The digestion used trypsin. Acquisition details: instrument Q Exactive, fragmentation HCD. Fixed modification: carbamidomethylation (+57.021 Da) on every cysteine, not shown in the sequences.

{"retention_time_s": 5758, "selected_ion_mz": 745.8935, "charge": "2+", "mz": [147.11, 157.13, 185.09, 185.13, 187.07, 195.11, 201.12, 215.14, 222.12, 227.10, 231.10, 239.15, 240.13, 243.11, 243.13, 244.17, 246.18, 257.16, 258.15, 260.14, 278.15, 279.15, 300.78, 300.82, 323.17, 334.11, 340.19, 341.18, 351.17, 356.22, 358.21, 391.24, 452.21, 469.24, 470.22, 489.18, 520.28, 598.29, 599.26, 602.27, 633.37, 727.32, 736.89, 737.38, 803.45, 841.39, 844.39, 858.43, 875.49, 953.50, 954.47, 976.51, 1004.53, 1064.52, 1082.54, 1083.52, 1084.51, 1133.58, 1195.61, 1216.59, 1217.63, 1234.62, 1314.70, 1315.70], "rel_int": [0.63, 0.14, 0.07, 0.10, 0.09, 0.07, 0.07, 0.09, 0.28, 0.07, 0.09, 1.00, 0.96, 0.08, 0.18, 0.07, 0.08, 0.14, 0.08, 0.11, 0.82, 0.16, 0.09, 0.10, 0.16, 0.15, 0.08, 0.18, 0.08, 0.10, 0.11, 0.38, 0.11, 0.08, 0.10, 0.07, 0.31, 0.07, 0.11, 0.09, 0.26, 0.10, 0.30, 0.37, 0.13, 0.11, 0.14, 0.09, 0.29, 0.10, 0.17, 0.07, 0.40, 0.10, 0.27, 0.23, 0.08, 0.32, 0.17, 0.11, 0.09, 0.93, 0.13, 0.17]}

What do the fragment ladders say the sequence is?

The precursor m/z of 745.8935 at charge 2+ translates to a neutral mass of 1489.772 Da.

y series (read from the C-terminus; start 19.018, water plus a proton):
y1 147.11: +128.09 = K
y2 278.15: +131.04 = M
y3 391.24: +113.09 = L/I
y4 520.28: +129.04 = E
y5 633.37: +113.09 = L/I
y7 875.49: +242.12 = perhaps E + L/I, or K + N, or N + Q (order unknown)
y8 1004.53: +129.04 = E
y9 1133.58: +129.05 = E
y10 1234.62: +101.04 = T
What remains between the final y ion and the whole peptide (MH+)? 256.16 = perhaps K + Q (order unknown)

We read the b series from the N-terminus, starting from a proton (1.007):
b2 257.16: +256.15 = perhaps K + Q (order unknown)
b3 358.21: +101.05 = T
b ion 858.43: +500.22 = residues left unassigned

These singly charged ions give only part of the sequence: (256.15 Da)TEE(242.12 Da)LELMK. L stands for leucine or isoleucine, which have the same mass.

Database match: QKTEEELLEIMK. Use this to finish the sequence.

QK accounts for the 256.15 gap (calc. 256.154).
EL accounts for the 242.12 gap (calc. 242.127).
Its calculated mass is 1489.770 Da, and the precursor gives 1489.772.

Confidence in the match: 99%
Peak annotations: y1 = 147.11, internal EL-CO = 215.14, internal TE = 231.10, b2-H2O = 239.15, b2-NH3 = 240.13, internal EL = 243.13, b2 = 257.16, y2-H2O = 260.14, y2 = 278.15, b3-H2O = 340.19, b3-NH3 = 341.18, internal ELL = 356.22, b3 = 358.21, y3 = 391.24, b4-H2O = 469.24, b4-NH3 = 470.22, internal TEEE = 489.18, y4 = 520.28, b5-H2O = 598.29, b5-NH3 = 599.26, y5 = 633.37, b6-H2O = 727.32, parent-H2O++ = 736.89, parent-NH3++ = 737.38, b7-NH3 = 841.39, b7 = 858.43, y7 = 875.49, b8-H2O = 953.50, b8-NH3 = 954.47, y8 = 1004.53, b9-H2O = 1082.54, b9-NH3 = 1083.52, y9 = 1133.58, b10-H2O = 1195.61, y10-H2O = 1216.59, y10 = 1234.62